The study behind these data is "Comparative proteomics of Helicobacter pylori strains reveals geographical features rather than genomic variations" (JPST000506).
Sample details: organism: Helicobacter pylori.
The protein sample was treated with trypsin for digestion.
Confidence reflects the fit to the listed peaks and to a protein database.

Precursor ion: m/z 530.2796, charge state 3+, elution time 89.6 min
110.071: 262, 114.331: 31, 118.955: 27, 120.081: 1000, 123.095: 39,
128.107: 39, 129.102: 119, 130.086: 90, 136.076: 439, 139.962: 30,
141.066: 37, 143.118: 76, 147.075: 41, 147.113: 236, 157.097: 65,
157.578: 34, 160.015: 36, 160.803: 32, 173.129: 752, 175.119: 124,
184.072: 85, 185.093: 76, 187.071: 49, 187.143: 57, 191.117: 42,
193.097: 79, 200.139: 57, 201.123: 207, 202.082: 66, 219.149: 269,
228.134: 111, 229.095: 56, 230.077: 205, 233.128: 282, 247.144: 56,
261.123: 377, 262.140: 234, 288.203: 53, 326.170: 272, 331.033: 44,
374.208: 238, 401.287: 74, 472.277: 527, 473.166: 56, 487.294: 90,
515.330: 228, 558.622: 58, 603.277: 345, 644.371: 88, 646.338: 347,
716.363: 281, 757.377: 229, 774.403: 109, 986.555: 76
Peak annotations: {"147.113": "y(1) +K", "262.140": "y(2) +D", "472.277": "y(4) +PL", "646.338": "y(6) +SS", "774.403": "y(7) +Q", "986.555": "y(9) +LV", "230.077": "b(2) +ND", "603.277": "b(5) +PYL", "716.363": "b(6) +L", "129.102": "y(1)-H2O", "130.086": "y(1)-NH3", "757.377": "y(7)-NH3", "473.166": "b(4)-NH3", "202.082": "a(2)", "326.170": "internal-PLD", "374.208": "internal-PYL", "487.294": "internal-PYLL", "136.076": "Y immonium"}
Best candidate: NDPYLLVQSSPLDK
Assignment confidence: very high
Elemental formula: C71H113N17O24
Error: +1.6 ppm
Bond coverage: 8 of 13
Neutral mass: 1587.817 Da
Residues the ladder does not order: N1-D2, P3-L5, P11-L12